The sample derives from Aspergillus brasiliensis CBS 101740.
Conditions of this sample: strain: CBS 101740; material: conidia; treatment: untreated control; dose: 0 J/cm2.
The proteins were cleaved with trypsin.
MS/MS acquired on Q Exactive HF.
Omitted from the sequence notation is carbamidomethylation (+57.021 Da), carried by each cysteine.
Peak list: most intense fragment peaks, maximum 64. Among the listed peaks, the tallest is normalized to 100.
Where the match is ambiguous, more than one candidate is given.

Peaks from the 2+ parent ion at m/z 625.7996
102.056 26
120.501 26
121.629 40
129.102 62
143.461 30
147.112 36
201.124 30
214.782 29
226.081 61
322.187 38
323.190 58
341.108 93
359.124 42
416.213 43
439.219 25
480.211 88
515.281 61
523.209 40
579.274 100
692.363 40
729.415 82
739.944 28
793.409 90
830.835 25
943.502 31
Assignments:
147.112 y1 +K
480.211 y4 +GM[Oxidation]E
579.274 y5 +V
692.363 y6 +I
793.409 y7 +T
129.102 y1-H2O
416.213 y4-CH4SO
515.281 y5-CH4SO
729.415 y7-CH4SO
943.502 y9-CH4SO
226.081 b2-H2O
341.108 b3-H2O
102.056 a1
201.124 int. VT
What it could be:
- ENDVTIVGM[Oxidation]EK (high)
Modifications: oxidation on M9 | Elemental formula: C51H87N13O21S | Monoisotopic mass: 1249.5860 Da | Error: -1.1 ppm | From protein: Rieske domain-containing protein (ASPBRDRAFT_200894, A0A1L9U4J5) | Location: 293-303